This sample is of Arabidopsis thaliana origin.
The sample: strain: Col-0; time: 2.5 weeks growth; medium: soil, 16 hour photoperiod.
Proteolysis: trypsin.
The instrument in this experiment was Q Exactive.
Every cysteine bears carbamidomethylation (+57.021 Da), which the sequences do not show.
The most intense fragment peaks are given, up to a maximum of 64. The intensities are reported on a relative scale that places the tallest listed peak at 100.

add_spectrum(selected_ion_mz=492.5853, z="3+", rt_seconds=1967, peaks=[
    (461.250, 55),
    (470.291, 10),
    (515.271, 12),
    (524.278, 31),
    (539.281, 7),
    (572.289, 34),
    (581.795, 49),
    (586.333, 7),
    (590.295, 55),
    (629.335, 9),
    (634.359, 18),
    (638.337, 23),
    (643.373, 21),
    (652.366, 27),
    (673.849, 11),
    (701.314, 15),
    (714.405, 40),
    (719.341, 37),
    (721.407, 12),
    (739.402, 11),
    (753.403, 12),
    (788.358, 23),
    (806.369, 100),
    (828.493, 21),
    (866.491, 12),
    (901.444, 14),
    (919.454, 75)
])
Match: EALDKLSEEGWAK, 99%
PTMs: none
Error: +2.5 ppm
Explained intensity: 79%
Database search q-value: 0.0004
Observed mass: 1474.734 Da
Order not shown by the fragments: G10-K13
Ion assignments: y4 at 461.250, y9-H2O^2 at 515.271, y9^2 at 524.278, b5-H2O at 539.281, y5-H2O at 572.289, y10^2 at 581.795, y5 at 590.295, y11-H2O^2 at 629.335, y11^2 at 638.337, b6-H2O at 652.366, y12^2 at 673.849, y6-H2O at 701.314, y6 at 719.341, b7-H2O at 739.402, y7-H2O at 788.358, y7 at 806.369, y8-H2O at 901.444, y8 at 919.454